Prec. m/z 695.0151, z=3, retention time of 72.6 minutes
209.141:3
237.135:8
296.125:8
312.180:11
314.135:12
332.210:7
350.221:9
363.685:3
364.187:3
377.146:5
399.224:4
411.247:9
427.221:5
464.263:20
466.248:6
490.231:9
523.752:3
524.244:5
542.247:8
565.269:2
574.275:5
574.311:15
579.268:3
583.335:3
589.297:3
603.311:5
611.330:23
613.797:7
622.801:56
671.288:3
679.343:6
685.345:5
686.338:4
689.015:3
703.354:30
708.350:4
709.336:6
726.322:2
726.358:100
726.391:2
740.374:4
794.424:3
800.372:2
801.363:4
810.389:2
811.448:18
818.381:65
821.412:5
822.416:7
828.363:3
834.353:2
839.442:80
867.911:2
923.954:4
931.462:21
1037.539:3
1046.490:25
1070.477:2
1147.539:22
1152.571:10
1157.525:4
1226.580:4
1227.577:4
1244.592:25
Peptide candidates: {"HVINFDLPTDIDEYVHR": "confident, 99%"}
Modified residues: none | Elemental formula: C94H139N25O29 | Calculated monoisotopic mass: 2082.0171 Da | Intensity explained: 91% | Backbone bonds with an ion: 14 of 16 | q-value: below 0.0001
Matched peaks:
209.141:3 a2+
237.135:8 b2+
296.125:8 int PTD-H2O
312.180:11 y2+
314.135:12 int PTD
332.210:7 b3-H2O+
350.221:9 b3+
363.685:3 b6++
364.187:3 none
377.146:5 int NFD
399.224:4 none
411.247:9 y3+
427.221:5 int DLPT
464.263:20 b4+
466.248:6 none
490.231:9 int INFD
523.752:3 y8++
524.244:5 none
542.247:8 int PTDID
565.269:2 y9-H2O++
574.275:5 y9++
574.311:15 y4+
579.268:3 none
583.335:3 a5+
589.297:3 none
603.311:5 none
611.330:23 b5+
613.797:7 y10-H2O++
622.801:56 y10++
671.288:3 int PTDIDE
679.343:6 y11++
685.345:5 y5-H2O+
686.338:4 none
689.015:3 parent-H2O+++
703.354:30 y5+
708.350:4 b6-H2O+
709.336:6 b6-NH3+
726.322:2 none
726.358:100 b6+
726.391:2 none
740.374:4 none
794.424:3 none
800.372:2 y6-H2O+
801.363:4 none
810.389:2 y13++
811.448:18 a7+
818.381:65 y6+
821.412:5 none
822.416:7 b7-NH3+
828.363:3 none
834.353:2 none
839.442:80 b7+
867.911:2 none
923.954:4 y15++
931.462:21 y7+
1037.539:3 b9+
1046.490:25 y8+
1070.477:2 none
1147.539:22 y9+
1152.571:10 b10+
1157.525:4 none
1226.580:4 y10-H2O+
1227.577:4 y10-NH3+
1244.592:25 y10+

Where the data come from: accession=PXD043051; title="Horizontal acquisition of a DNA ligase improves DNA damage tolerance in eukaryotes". The analysed material came from Adineta vaga. Sample details: material: whole animal soluble protein extract. Proteins were subjected to digestion with trypsin. Mass spectrometer used: timsTOF Pro.